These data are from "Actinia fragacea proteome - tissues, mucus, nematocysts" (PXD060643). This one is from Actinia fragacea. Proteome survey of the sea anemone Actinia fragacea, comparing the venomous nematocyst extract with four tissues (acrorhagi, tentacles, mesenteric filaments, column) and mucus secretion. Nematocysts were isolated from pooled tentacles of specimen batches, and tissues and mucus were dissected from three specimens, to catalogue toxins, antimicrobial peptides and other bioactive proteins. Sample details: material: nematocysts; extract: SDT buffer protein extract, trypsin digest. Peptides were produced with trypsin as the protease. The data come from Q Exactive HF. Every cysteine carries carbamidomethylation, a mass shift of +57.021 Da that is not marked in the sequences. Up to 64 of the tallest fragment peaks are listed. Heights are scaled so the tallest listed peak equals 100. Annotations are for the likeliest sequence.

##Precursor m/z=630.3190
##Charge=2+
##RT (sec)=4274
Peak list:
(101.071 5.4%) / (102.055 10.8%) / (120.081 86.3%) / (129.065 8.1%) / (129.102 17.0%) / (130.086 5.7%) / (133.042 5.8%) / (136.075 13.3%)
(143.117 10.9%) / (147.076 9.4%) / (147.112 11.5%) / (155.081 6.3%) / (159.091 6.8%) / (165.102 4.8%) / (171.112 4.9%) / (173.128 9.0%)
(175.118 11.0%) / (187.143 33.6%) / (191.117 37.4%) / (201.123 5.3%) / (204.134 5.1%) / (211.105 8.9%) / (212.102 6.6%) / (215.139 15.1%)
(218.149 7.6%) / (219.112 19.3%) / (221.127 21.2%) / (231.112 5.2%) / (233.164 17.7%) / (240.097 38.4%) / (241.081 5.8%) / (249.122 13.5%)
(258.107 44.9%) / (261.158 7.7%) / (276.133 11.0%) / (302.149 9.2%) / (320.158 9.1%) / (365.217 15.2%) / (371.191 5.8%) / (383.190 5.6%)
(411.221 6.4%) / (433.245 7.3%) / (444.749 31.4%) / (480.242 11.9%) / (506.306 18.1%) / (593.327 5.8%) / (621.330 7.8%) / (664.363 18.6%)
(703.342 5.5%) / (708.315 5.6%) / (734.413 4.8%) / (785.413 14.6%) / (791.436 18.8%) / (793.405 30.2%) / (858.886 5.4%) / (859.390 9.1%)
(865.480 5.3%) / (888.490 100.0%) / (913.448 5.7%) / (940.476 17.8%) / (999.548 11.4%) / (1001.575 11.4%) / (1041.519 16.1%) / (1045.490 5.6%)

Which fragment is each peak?
120.081 (immonium F); 191.117 (a2); 793.405 (y7); 219.112 (b2); 664.363 (y6); 940.476 (y8); 129.102 (y1-H2O); 1041.519 (y9); 365.217 (y3); 480.242 (y4); 147.112 (y1); 102.055 (immonium E); 302.149 (b3-H2O); 320.158 (b3); 218.149 (y2); 593.327 (y5); 130.086 (y1-NH3); 201.123 (y2-NH3)

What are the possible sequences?
AFTFEALDFAK (confidence 99%)